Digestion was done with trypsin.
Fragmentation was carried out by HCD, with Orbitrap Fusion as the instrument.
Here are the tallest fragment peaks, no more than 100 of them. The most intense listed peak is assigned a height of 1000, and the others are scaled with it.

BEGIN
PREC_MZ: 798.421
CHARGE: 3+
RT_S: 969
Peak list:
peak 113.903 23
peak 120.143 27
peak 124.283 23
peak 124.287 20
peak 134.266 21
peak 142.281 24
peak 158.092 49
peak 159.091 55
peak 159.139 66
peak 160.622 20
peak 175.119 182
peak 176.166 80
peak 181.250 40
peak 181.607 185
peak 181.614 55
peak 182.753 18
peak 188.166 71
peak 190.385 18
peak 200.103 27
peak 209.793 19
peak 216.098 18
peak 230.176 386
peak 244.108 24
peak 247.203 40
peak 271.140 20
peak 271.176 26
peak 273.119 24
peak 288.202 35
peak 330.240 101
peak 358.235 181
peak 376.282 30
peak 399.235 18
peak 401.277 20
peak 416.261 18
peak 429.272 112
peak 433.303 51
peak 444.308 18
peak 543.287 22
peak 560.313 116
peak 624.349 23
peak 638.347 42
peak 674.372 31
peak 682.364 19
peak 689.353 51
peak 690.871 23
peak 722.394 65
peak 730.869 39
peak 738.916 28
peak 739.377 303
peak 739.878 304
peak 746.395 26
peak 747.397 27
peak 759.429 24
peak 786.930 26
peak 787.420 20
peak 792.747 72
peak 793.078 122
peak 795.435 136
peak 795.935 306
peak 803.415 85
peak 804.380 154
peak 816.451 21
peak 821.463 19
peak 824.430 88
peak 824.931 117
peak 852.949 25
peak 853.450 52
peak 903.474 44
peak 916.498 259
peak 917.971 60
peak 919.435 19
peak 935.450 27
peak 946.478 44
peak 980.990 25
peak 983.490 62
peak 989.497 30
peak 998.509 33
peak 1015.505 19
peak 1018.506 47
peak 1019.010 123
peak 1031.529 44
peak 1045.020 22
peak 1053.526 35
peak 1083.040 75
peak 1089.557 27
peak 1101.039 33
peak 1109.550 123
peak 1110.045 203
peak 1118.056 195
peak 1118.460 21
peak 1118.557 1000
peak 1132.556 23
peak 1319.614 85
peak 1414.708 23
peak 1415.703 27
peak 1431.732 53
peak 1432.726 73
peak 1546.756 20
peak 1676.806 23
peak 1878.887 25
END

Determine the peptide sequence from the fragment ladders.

At charge 3+, a precursor m/z of 798.421 gives a neutral mass of 2392.241 Da.

In the y series, reading runs from the C-terminus and begins at water plus a proton (19.018):
y1 175.119: +156.101 = R
y2 288.202: +113.083 = L/I
y3 416.261: +128.059 = Q
y? 746.395: +330.134 = residues not identified by this step
y? 803.415: +57.020 = G
y? 916.498: +113.083 = L/I
y? 1031.529: +115.031 = D
y? 1118.557: +87.028 = S
MH+ minus the last y ion: 1274.69 = residues not identified by this step

b ladder (N-terminus first), start = proton (1.007):
b1 358.235: +357.228 = Q with the terminal +229.16
b2 429.272: +71.037 = A
b3 560.313: +131.041 = M
b4 689.353: +129.040 = E
b5 804.380: +115.027 = D

Across the two ladders, b 804.380 to the complement of y 1118.557: 471.32 = tentatively K(+229.16) + N, order unknown

Result: [TMT6plex]-QAMED[471.32]SDLG[330.134]QLR, incomplete where a mass is shown. Each L may be isoleucine.

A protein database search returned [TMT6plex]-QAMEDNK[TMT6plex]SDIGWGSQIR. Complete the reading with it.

Gap 471.32 -> NK[TMT6plex] (471.301)
Gap 330.134 -> WGS (330.133)
Total: 2392.221 Da calculated, 2392.241 Da from the precursor.

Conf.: 99%
Peak identities: 158.092 = y1-NH3, 159.091 = immonium W, 175.119 = y1, 216.098 = internal SQ, 244.108 = internal GW, 271.176 = y2-NH3, 273.119 = internal GSQ, 288.202 = y2, 330.240 = a1, 358.235 = b1, 399.235 = y3-NH3, 401.277 = a2, 416.261 = y3, 429.272 = b2, 543.287 = b3-NH3, 560.313 = b3, 638.347 = b7^2+, 674.372 = internal DNK[TMT6plex]S, 689.353 = b4, 730.869 = b9-NH3^2+, 739.377 = b9^2+, 739.878 = b9^2+ 13C, 746.395 = y6, 786.930 = y12-NH3^2+, 792.747 = parent-NH3^3+, 793.078 = parent-NH3^3+ 13C, 795.435 = y12^2+, 803.415 = y7, 804.380 = b5, 824.430 = b11^2+, 824.931 = b11^2+ 13C, 852.949 = y13^2+, 916.498 = y8, 980.990 = b14-NH3^2+, 989.497 = b14^2+, 1018.506 = y16^2+, 1031.529 = y9, 1045.020 = b15-NH3^2+, 1053.526 = b15^2+, 1101.039 = b16-H2O^2+, 1110.045 = b16^2+, 1118.557 = y10
Probable second peptide in the scan: [TMT6plex]-ITWEGSQNQDADVSSDGK[TMT6plex]/3 at m/z 799.07, with 722.394 = y5, 759.429 = b4, 816.451 = b5, 821.463 = y6, 903.474 = b6